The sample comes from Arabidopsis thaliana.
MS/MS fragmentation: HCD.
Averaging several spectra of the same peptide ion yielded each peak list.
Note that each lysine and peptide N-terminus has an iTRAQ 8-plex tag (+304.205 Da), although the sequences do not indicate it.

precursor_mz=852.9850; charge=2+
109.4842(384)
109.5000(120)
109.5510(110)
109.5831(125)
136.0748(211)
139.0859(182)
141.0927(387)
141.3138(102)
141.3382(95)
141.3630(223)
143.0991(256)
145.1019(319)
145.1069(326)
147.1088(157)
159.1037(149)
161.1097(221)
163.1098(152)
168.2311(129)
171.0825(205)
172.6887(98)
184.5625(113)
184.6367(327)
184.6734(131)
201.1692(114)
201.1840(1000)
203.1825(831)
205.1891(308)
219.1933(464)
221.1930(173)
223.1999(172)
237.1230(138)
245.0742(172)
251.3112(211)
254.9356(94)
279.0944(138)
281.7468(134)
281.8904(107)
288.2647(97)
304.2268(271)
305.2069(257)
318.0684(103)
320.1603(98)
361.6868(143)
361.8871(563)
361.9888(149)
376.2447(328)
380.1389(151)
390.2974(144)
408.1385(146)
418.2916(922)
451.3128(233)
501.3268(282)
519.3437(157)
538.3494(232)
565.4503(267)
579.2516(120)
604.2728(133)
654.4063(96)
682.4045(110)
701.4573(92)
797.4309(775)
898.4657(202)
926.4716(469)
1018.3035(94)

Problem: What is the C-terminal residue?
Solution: Lysine, written K.

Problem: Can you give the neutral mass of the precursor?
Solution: Take the m/z, subtract 1.00728, multiply what remains by 2, and you get 1703.955 Da.

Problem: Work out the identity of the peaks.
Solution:
  451.31 y1
  538.35 y2
  418.29 b1
  519.34 b2
  682.40 b3
  797.43 b4
  926.47 b5
  501.33 b2-H2O
  390.30 a1
  654.41 a3
  898.47 a5
  380.14 internal TYD
  408.14 internal YDE
  136.07 imm(Y)
  305.21 tag ion

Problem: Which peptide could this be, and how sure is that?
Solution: {"LTYDEIQSK": "firm, 99%"}